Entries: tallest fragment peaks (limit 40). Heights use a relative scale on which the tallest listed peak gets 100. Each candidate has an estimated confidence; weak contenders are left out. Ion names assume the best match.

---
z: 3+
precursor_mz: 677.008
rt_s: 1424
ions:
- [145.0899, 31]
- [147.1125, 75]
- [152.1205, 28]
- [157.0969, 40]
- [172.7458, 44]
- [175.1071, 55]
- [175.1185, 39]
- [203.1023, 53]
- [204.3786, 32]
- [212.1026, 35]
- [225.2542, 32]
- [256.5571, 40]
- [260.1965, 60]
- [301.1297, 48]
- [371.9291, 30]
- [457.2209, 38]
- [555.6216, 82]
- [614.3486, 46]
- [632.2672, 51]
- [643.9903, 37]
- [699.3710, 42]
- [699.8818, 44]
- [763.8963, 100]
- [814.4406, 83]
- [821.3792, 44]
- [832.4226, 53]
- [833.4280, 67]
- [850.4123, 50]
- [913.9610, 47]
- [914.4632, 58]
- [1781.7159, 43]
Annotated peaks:
- 147.11: y1 +K
- 260.20: y2 +L
- 814.44: y7
- 699.37: y12++
- 763.90: y13++ +E
- 832.42: y14++ +H
- 913.96: y15++ +Y
- 203.10: b2 +TT
- 632.27: b5 +YHE
- 821.38: b14++
- 175.11: a2
- 301.13: int(YH)
- 914.46: y15++ isotope
Sequences that fit:
1) TTYHEGLRQEPSNQQLK, 0.99
PTMs: none | Calculated mass: 2028.0025 Da | From protein: Stress-induced-phosphoprotein 1 (STIP1, A0A671U2K8) | Protein positions: 121-137 | Organism: Sparus aurata | Residues the ladder does not order: G6-E10, P11-Q14

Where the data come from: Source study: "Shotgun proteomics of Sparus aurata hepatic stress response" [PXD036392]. Source organism: Sparus aurata. Protease: trypsin. Instrument of acquisition: Q Exactive.